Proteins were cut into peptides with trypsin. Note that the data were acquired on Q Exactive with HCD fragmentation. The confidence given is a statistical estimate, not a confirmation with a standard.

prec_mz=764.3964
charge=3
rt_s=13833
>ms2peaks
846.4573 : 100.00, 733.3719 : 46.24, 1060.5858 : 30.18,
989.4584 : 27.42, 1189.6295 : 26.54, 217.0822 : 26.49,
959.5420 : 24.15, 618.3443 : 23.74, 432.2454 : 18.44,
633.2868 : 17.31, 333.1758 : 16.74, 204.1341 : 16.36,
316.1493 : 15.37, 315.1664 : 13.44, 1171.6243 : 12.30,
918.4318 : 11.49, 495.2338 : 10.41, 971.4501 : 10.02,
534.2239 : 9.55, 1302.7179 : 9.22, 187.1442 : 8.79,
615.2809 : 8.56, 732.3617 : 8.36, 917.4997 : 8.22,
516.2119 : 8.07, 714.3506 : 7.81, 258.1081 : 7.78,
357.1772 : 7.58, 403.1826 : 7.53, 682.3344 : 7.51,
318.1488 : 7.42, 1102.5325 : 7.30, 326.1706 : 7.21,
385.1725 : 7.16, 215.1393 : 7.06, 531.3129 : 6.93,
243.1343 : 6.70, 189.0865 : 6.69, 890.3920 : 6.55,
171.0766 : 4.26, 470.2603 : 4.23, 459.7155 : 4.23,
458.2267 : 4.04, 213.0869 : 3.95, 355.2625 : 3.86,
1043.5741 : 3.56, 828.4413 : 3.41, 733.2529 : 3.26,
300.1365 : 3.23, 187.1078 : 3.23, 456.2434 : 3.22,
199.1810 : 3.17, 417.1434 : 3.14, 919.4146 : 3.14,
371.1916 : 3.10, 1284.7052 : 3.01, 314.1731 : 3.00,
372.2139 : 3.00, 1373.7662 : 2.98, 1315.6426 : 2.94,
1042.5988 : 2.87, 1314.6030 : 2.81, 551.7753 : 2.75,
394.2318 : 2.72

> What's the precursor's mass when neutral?
2290.167 Da. Working: subtract the proton mass 1.00728 from the m/z, then multiply by 3.

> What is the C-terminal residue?
K (lysine).

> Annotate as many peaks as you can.
204.1341: y2 +GK
333.1758: y3 +E
432.2454: y4 +V
531.3129: y5 +V
618.3443: y6 +S
733.3719: y7 +D
846.4573: y8 +I
959.5420: y9 +I
1060.5858: y10 +T
1189.6295: y11 +E
1302.7179: y12 +I
1373.7662: y13 +A
217.0822: b2 +TD
316.1493: b3 +V
403.1826: b4 +S
534.2239: b5 +M
633.2868: b6 +V
732.3617: b7 +V
918.4318: b9 +DA
989.4584: b10 +A
1102.5325: b11 +I
187.1078: y2-17
315.1664: y3-18
828.4413: y8-18
1043.5741: y10-17
1171.6243: y11-18
1284.7052: y12-18
385.1725: b4-18
516.2119: b5-18
615.2809: b6-18
714.3506: b7-18
971.4501: b10-18
189.0865: a2
187.1442: int. TI-28
215.1393: int. TI
243.1343: int. IE
258.1081: int. DAA
300.1365: int. VSM-18
314.1731: int. VVD
318.1488: int. VSM
357.1772: int. VDAA
371.1916: int. DAAI

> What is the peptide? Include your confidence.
{"TDVSMVVDAAIETIIDSVVEGK": 0.99}